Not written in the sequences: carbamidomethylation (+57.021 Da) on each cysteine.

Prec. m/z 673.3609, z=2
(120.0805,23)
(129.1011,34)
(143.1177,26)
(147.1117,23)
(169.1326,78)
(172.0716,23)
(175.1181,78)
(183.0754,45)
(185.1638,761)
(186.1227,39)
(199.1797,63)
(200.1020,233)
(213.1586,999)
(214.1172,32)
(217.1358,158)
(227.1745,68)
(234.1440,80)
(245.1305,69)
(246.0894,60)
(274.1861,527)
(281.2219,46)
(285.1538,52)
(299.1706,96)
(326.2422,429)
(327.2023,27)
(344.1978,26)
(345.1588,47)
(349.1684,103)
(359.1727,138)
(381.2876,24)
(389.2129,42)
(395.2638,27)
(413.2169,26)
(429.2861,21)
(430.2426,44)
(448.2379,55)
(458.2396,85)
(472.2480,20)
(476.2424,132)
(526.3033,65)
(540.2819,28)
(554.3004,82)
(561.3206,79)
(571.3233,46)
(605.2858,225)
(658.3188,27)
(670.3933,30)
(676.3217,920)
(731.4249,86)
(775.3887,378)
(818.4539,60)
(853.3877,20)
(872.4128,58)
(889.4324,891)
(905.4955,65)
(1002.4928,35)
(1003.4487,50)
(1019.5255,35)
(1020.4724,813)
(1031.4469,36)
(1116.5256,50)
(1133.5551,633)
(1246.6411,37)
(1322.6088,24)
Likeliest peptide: VLLMNVAESDVR
Match confidence: 99%
Modified residues: none
Chemical formula: C57H100N16O19S
Theoretical neutral mass: 1344.7071 Da
Precursor mass error: +0.1 ppm
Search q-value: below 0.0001
Observed mass: 1344.707 Da
Labelled peaks: 175.1181 is y1, 185.1638 is a2, 186.1227 is internal NV-CO, 199.1797 is internal LL-CO, 213.1586 is b2, 214.1172 is internal NV, 217.1358 is internal LM-CO, 227.1745 is internal LL, 245.1305 is internal LM, 246.0894 is internal MN, 274.1861 is y2, 285.1538 is internal NVA, 326.2422 is b3, 345.1588 is internal MNV, 359.1727 is internal LMN, 389.2129 is y3, 458.2396 is internal LMNV, 476.2424 is y4, 554.3004 is b5-NH3, 571.3233 is b5, 605.2858 is y5, 670.3933 is b6, 676.3217 is y6, 775.3887 is y7, 872.4128 is y8-NH3, 889.4324 is y8, 1003.4487 is y9-NH3, 1020.4724 is y9, 1116.5256 is y10-NH3, 1133.5551 is y10, 1246.6411 is y11

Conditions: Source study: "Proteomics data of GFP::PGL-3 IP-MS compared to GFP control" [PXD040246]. The sample derives from Caenorhabditis elegans. The sample: material: embryos; treatment: heat stress (26 °C); extract: GFP-Trap immunoprecipitation. The digestion used trypsin. Run on Orbitrap Exploris 480, fragmented with HCD.